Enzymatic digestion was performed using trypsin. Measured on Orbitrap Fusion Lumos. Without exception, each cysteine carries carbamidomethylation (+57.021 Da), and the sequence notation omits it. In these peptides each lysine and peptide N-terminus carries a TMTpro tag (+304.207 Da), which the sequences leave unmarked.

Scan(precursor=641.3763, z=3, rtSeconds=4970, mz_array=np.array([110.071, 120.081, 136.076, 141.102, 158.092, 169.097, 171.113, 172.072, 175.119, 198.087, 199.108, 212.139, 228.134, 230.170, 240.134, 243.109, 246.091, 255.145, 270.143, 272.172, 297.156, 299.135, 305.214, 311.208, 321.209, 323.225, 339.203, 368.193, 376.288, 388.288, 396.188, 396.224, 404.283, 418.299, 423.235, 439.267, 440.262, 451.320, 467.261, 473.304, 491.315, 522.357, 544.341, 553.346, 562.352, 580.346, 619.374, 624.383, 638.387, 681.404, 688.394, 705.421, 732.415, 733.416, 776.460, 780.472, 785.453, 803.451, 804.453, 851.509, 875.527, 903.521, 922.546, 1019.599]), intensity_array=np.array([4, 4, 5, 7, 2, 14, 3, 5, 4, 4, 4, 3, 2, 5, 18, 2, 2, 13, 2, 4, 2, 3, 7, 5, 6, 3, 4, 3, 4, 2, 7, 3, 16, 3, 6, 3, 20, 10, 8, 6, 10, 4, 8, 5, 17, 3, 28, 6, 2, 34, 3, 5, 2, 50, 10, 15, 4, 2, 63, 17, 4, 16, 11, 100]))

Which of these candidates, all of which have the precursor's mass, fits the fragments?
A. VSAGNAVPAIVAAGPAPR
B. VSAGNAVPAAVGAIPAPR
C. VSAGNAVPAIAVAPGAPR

Chosen: B (VSAGNAVPAAVGAIPAPR).

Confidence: 0.99
Identified fragments:
141.10 → int(PA-28)
158.09 → y1-17
169.10 → int(PA)
171.11 → int(AV)
172.07 → int(GN)
175.12 → y1
228.13 → int(AVG)
240.13 → int(PAA)
243.11 → int(AGN)
255.15 → y2-17
272.17 → y2
305.21 → cleaved tag
339.20 → int(AVPA)
376.29 → a1
396.22 → int(PAAVG)
404.28 → b1
423.24 → y4-17
440.26 → y4
467.26 → int(PAAVGA)
473.30 → b2-18
491.32 → b2
544.34 → b3-18
553.35 → y5
562.35 → b3
619.37 → b4
624.38 → y6
681.40 → y7
705.42 → a5
733.42 → b5
776.46 → a6
780.47 → y8
804.45 → b6
851.51 → y9
875.53 → a7
903.52 → b7
922.55 → y10
1019.60 → y11